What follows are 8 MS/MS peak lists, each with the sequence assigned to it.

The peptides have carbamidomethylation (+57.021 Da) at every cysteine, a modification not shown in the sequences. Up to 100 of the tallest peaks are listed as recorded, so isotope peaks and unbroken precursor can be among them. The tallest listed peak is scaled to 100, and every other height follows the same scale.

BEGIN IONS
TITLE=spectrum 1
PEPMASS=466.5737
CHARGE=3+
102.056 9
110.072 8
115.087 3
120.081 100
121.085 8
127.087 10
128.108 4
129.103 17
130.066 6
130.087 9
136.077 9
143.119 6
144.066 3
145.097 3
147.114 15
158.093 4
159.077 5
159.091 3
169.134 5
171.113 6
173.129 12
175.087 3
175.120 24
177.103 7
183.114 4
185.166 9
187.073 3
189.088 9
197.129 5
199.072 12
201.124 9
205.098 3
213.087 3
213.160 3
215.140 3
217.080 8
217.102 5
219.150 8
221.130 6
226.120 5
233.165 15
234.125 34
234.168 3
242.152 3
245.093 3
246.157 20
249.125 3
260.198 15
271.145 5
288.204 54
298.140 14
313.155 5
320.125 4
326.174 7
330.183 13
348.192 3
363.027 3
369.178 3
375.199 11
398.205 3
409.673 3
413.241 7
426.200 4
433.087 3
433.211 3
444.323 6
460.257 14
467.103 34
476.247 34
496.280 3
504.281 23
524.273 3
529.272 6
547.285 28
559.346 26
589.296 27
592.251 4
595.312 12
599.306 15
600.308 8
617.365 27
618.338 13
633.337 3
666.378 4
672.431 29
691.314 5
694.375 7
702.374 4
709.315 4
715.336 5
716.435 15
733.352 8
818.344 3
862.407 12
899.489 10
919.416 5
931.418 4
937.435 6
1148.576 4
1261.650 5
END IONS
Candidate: VTFLGFDAATEAR
Chance of being right: 99%
Molecular formula: C63H96N16O20
Precursor mass error: +0.4 ppm
Matched intensity: 33%
Annotation:
imm(E): 102.056
imm(F): 120.081
imm(F) isotope: 121.085
y1-NH3: 158.093
a2: 173.129
y1: 175.120
b2-H2O: 183.114
b2: 201.124
y2: 246.157
GFD internal: 320.125
b3-H2O: 330.183
b3: 348.192
y3: 375.199
LGFD internal: 433.211
y4: 476.247
y5-H2O: 529.272
y5: 547.285
y11++: 599.306
y7-H2O: 715.336
y7: 733.352
y8-H2O: 862.407
y9: 937.435

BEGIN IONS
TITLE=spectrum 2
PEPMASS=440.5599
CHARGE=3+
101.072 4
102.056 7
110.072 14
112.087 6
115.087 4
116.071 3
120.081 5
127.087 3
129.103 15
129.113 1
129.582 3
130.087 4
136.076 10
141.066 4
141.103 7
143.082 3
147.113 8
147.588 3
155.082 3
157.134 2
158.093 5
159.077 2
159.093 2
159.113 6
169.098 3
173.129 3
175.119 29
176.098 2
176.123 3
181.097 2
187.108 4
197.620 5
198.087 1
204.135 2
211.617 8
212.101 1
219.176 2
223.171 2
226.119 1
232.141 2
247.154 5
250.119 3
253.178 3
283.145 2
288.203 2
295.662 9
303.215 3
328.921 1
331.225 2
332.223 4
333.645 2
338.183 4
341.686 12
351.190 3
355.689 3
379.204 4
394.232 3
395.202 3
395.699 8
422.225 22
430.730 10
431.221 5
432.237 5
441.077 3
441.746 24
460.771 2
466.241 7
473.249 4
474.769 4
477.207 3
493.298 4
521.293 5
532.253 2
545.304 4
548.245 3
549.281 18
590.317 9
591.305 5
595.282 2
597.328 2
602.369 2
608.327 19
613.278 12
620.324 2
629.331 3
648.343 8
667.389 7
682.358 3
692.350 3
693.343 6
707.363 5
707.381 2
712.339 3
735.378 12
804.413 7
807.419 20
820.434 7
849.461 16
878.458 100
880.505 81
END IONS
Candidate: RHGAVSVM(+15.99)QYR
Chance of being right: 99%
Molecular formula: C55H90N20O16S
Precursor mass error: +1.1 ppm
Matched intensity: 32%
Annotation:
imm(Q): 101.072
imm(H): 110.072
imm(R-NH3): 112.087
a1: 129.113
imm(Y): 136.076
b2++: 147.588
y1-NH3: 158.093
y1: 175.119
b3++: 176.098
y1 isotope: 176.123
b4++: 211.617
b6-H2O++: 295.662
y2: 338.183
b3: 351.190
a4: 394.232
b4: 422.225
y3: 466.241
a5: 493.298
b5: 521.293
y4-CH4SO: 549.281
b6-H2O: 590.317
b6-NH3: 591.305
b6: 608.327
y4: 613.278
y5-CH4SO: 648.343
y5: 712.339
y6-CH4SO: 735.378

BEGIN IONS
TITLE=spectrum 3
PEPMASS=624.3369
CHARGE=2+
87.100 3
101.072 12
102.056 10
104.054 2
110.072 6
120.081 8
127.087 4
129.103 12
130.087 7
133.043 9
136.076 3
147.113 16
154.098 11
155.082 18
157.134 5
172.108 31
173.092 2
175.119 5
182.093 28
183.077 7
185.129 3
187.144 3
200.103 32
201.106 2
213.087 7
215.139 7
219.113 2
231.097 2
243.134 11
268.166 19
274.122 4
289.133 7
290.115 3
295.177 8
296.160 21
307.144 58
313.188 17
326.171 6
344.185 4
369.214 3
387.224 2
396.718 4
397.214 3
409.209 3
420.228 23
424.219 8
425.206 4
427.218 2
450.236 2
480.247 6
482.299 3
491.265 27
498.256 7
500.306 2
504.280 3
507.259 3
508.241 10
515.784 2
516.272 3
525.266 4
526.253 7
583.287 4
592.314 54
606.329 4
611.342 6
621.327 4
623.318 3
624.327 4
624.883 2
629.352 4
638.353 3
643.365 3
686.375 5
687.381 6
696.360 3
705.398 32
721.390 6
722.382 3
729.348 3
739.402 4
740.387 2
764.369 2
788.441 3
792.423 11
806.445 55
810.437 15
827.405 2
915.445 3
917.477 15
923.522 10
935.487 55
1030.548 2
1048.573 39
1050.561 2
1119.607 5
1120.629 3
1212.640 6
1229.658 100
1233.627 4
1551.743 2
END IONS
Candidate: QAIETLTALCK
Chance of being right: 99%
Molecular formula: C53H94N14O18S
Precursor mass error: +0.1 ppm
Matched intensity: 71%
Annotation:
a1: 101.072
imm(E): 102.056
y1-H2O: 129.103
y1-NH3: 130.087
imm(C(cam)): 133.043
y1: 147.113
TA-H2O internal: 155.082
AI-CO internal: 157.134
a2: 172.108
TA internal: 173.092
b2-H2O: 182.093
b2-NH3: 183.077
AI internal: 185.129
TL-CO internal: 187.144
b2: 200.103
b2 isotope: 201.106
ET-H2O internal: 213.087
TL internal: 215.139
ET internal: 231.097
IE internal: 243.134
LC internal: 274.122
y2-H2O: 289.133
y2-NH3: 290.115
b3-H2O: 295.177
b3-NH3: 296.160
y2: 307.144
b3: 313.188
IET-H2O internal: 326.171
IET internal: 344.185
TLTA internal: 387.224
y3: 420.228
b4-H2O: 424.219
b4-NH3: 425.206
y4: 491.265
y9-H2O++: 515.784
y9-NH3++: 516.272
b5-H2O: 525.266
b5-NH3: 526.253
y5: 592.314
b6-H2O: 638.353
y6-H2O: 687.381
y6: 705.398
b7-H2O: 739.402
b7-NH3: 740.387
y7-H2O: 788.441
y7: 806.445
b8-H2O: 810.437
y8-H2O: 917.477
b9-H2O: 923.522
y8: 935.487
y9: 1048.573
y10: 1119.607

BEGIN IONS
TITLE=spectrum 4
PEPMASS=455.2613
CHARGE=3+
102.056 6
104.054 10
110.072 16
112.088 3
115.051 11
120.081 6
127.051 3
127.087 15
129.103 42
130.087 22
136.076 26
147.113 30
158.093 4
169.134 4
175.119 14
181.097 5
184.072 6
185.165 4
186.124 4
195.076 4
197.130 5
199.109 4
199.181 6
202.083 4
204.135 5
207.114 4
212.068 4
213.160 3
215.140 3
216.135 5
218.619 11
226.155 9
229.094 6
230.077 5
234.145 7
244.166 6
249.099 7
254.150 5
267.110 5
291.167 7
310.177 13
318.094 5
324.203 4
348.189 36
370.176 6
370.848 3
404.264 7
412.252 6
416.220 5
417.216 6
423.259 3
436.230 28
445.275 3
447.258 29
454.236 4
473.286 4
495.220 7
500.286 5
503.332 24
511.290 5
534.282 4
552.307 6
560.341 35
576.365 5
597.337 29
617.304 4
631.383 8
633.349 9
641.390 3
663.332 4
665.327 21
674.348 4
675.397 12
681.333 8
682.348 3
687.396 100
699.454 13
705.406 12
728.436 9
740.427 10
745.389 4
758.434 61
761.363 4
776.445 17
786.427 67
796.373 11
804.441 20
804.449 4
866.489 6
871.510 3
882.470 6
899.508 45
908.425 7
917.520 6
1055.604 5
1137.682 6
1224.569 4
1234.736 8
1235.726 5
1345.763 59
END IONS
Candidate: VAHELDPVVTKR
Chance of being right: 90%
Molecular formula: C60H102N18O18
Precursor mass error: +0.1 ppm
Matched intensity: 11%
Annotation:
imm(E): 102.056
imm(H): 110.072
imm(R-NH3): 112.088
y1-NH3: 158.093
y1: 175.119
y3: 404.264
y4: 503.332
y10++: 597.337
b6: 665.327
y6: 699.454

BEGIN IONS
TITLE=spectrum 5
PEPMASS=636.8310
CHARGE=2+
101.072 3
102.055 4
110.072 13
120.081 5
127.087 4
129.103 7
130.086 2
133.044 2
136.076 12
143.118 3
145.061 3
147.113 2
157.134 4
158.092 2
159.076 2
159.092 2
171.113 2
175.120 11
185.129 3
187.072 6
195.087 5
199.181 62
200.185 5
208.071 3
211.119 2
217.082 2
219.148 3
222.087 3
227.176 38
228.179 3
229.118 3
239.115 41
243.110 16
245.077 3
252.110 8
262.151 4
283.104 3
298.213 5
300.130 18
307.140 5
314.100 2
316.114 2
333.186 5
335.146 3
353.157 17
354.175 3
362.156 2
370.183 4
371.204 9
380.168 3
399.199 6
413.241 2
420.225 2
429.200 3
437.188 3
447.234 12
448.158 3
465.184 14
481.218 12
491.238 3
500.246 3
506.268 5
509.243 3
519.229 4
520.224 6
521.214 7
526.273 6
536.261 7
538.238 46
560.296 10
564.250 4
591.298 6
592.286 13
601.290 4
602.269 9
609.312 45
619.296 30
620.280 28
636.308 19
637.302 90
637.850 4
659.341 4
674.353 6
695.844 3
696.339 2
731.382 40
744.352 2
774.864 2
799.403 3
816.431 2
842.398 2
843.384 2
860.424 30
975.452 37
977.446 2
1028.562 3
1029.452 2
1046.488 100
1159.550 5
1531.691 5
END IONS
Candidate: LLADEGNINASR
Chance of being right: 99%
Molecular formula: C52H89N17O20
Precursor mass error: +0.4 ppm
Matched intensity: 36%
Annotation:
imm(E): 102.055
y1-NH3: 158.092
y1: 175.120
a2: 199.181
a2 isotope: 200.185
b2: 227.176
b2 isotope: 228.179
y2: 262.151
b3: 298.213
ADE internal: 316.114
y3: 333.186
GNIN internal: 399.199
b4: 413.241
LADE internal: 429.200
y4: 447.234
y6: 674.353
y7: 731.382
y8: 860.424
y9: 975.452
y10: 1046.488

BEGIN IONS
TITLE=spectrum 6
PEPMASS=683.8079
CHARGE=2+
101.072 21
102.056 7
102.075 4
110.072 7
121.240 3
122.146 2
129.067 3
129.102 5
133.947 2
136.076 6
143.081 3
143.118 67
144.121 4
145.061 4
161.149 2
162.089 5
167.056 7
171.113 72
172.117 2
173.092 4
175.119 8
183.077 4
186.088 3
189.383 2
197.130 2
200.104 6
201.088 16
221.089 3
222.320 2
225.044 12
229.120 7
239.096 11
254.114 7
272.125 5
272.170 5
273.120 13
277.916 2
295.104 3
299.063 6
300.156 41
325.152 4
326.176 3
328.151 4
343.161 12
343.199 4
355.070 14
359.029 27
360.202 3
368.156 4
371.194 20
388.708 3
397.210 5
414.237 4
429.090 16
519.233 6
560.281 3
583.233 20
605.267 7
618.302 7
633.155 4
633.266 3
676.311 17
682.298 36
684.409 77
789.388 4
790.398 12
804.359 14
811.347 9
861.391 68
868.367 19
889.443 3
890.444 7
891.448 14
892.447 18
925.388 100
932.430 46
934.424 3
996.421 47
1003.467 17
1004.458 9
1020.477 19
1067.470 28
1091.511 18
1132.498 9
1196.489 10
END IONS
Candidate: AVEAAGGEVCM(+15.99)TR
Chance of being right: 99%
Molecular formula: C53H91N17O21S2
Precursor mass error: -0.3 ppm
Matched intensity: 59%
Annotation:
AG-CO internal: 101.072
imm(E): 102.056
AG-CO internal isotope: 102.075
AG internal: 129.067
AA internal: 143.081
a2: 143.118
a2 isotope: 144.121
b2: 171.113
b2 isotope: 172.117
EA-CO internal: 173.092
y1: 175.119
EA-H2O internal: 183.077
AGG internal: 186.088
AAG internal: 200.104
EA internal: 201.088
VE internal: 229.120
EAA-H2O internal: 254.114
EAA internal: 272.125
b3: 300.156
GGEV internal: 343.161
a4: 343.199
b4: 371.194
y4-CH4SO: 519.233
y4: 583.233
y5-CH4SO: 618.302
y6: 811.347
y8-CH4SO: 861.391
y7: 868.367
y8: 925.388
y9-CH4SO: 932.430
y9: 996.421
y10-CH4SO: 1003.467
y10: 1067.470

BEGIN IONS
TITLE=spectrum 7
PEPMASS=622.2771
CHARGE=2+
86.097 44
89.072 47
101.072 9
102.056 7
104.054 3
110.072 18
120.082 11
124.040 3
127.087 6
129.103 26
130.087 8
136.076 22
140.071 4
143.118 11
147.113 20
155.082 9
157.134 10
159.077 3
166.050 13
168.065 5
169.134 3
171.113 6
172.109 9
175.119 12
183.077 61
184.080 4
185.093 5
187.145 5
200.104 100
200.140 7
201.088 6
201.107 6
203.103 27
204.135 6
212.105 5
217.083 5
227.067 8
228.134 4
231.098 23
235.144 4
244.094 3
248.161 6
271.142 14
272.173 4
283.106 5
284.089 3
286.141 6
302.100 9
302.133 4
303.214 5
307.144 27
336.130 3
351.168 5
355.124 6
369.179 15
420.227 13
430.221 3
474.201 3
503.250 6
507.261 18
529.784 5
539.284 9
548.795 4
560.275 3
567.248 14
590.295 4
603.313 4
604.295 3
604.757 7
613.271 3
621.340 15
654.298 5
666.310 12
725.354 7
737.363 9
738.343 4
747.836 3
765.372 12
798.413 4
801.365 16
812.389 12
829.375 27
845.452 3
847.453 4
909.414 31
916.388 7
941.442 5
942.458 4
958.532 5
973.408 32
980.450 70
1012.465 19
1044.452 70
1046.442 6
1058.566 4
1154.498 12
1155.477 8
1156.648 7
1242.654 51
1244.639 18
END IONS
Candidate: AQAGDFM(+15.99)SLCK
Chance of being right: 99%
Molecular formula: C51H82N14O18S2
Precursor mass error: +1.9 ppm
Matched intensity: 50%
Annotation:
imm(L/I): 86.097
imm(Q): 101.072
imm(M): 104.054
imm(F): 120.082
y1-H2O: 129.103
y1-NH3: 130.087
y1: 147.113
a2: 172.109
b2-NH3: 183.077
b2-NH3 isotope: 184.080
b2: 200.104
b2 isotope: 201.107
AGD internal: 244.094
b3: 271.142
y2: 307.144
y3: 420.227
y4: 507.261
y5-CH4SO: 590.295
p-H2O++: 613.271
y5: 654.298
y6-CH4SO: 737.363
y6: 801.365
y8-CH4SO: 909.414
y7: 916.388
y8: 973.408
y9-CH4SO: 980.450
y9: 1044.452
y10-H2O: 1154.498
y10-NH3: 1155.477

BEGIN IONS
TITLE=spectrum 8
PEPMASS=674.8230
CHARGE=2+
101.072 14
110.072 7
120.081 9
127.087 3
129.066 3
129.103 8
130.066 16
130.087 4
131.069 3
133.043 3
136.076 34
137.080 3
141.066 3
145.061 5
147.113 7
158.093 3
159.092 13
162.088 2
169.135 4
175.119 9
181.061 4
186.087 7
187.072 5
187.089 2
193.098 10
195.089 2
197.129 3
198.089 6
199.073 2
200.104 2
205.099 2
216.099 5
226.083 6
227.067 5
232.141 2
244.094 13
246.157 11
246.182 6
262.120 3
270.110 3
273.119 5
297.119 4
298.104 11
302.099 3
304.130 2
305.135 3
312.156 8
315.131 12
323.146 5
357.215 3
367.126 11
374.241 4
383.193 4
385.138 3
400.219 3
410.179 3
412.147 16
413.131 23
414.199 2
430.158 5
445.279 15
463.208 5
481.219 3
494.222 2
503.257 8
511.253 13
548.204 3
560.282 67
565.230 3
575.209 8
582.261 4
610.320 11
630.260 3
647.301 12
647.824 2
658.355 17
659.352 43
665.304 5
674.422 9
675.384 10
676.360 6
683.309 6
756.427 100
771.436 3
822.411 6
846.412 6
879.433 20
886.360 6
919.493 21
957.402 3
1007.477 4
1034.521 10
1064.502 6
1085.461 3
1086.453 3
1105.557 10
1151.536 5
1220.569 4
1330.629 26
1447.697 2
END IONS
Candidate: QDADYPVDAQVK
Chance of being right: 99%
Molecular formula: C58H89N15O22
Precursor mass error: +0.6 ppm
Matched intensity: 47%
Annotation:
a1: 101.072
y1-H2O: 129.103
y1-NH3: 130.087
imm(Y): 136.076
imm(Y) isotope: 137.080
y1: 147.113
PV-CO internal: 169.135
DA internal: 187.072
PV internal: 197.129
AQ internal: 200.104
a2: 216.099
b2-H2O: 226.083
b2-NH3: 227.067
b2: 244.094
y2: 246.182
b3-H2O: 297.119
b3-NH3: 298.104
DAD internal: 302.099
PVD internal: 312.156
b3: 315.131
y3-NH3: 357.215
y3: 374.241
PVDA internal: 383.193
b4-H2O: 412.147
b4-NH3: 413.131
VDAQ internal: 414.199
b4: 430.158
y4: 445.279
PVDAQ internal: 511.253
b5-H2O: 575.209
PVDAQV internal: 610.320
y7: 756.427
b8-H2O: 886.360
y8: 919.493
b9-H2O: 957.402
y9: 1034.521
b10-H2O: 1085.461
y10: 1105.557

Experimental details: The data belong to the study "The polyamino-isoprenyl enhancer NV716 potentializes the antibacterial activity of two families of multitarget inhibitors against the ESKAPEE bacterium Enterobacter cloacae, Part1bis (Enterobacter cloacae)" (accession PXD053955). Species of origin: Enterobacter cloacae. Cells treated overnight with probe plus NV716 were bead-lysed, clicked to desthiobiotin-PEG3-azide and enriched on streptavidin. Proteins ran briefly into a NuPAGE gel and were trypsin digested. LC-MS/MS ran on a Q Exactive Plus with HCD, label-free quantification. The proteins underwent trypsin digestion. Data were collected on Q Exactive Plus. The peak lists were processed by MaxQuant, which moves fragments of known charge to their 1+ m/z.